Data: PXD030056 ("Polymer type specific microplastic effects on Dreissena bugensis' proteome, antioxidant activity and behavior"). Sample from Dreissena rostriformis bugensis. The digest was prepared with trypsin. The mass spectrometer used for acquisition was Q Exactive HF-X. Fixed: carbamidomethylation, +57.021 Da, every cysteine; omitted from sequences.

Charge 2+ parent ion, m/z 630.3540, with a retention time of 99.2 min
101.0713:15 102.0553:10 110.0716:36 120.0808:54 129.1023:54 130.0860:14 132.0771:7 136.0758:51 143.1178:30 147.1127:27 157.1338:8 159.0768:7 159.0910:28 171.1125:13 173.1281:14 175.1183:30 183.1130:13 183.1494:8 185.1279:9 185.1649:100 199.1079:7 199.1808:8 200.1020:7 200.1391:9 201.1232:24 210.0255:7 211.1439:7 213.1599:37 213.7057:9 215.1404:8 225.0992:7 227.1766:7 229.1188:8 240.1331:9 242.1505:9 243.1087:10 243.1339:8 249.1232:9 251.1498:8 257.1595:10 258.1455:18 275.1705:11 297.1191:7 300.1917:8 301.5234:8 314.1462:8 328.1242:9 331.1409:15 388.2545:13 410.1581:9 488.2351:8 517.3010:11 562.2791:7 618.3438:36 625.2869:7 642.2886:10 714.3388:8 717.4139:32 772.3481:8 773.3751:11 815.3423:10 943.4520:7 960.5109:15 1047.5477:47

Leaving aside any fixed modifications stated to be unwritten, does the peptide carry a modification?
No.

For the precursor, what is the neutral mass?
Neutral mass: 1258.693 Da; formula: (m/z − 1.00728) × 2.

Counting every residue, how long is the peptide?
Its length is 11 residues.

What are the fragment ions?
147.11: y1 +K; 275.17: y2 +Q; 388.25: y3 +L; 517.30: y4 +E; 618.34: y5 +T; 717.41: y6 +V; 960.51: y8 +GW; 1047.55: y9 +S; 213.16: b2 +VL; 300.19: b3 +S; 129.10: y1-H2O; 130.09: y1-NH3; 257.16: y2-H2O; 258.15: y2-NH3; 185.16: a2; 331.14: int. SGW; 101.07: immonium Q; 102.06: immonium E; 159.09: immonium W

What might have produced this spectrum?
VLSGWVTELQK (prob. 99%)

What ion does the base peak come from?
Ion: a2. m/z: 185.1649. Corresponds to the first 2 residues (VL), charge 1+, minus CO.

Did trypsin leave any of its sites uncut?
No.